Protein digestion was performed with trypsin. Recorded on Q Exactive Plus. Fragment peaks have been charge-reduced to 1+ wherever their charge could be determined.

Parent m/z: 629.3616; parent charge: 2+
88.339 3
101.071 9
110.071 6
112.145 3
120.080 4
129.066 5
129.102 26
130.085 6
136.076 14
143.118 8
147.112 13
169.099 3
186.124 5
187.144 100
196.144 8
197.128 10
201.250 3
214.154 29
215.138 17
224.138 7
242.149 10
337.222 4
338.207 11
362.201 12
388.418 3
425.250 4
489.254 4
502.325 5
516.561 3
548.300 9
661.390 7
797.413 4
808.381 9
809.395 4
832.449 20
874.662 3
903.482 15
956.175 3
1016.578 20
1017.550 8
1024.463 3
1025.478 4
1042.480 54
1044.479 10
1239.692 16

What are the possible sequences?
QILAGNISVNTK
Conf.: 99%

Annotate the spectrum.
[(214.154, "a2"), (129.102, "y1-H2O"), (832.449, "y8"), (1016.578, "y10"), (903.482, "y9"), (147.112, "y1"), (362.201, "y3"), (338.207, "b3-NH3"), (242.149, "b2"), (548.300, "y5"), (101.071, "a1"), (661.390, "y6"), (224.138, "b2-H2O"), (130.085, "y1-NH3"), (337.222, "b3-H2O")]

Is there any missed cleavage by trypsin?
Missed cleavages: none.

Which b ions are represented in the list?
b2.

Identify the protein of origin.
T9SS C-terminal target domain-containing protein (SAMN05444388_108162, A0A1M6PPE8), residues 50 to 61 (not unique: other genes encoding it, 1).

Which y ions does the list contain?
y1, y3, y5, y6, y8, y9 and y10.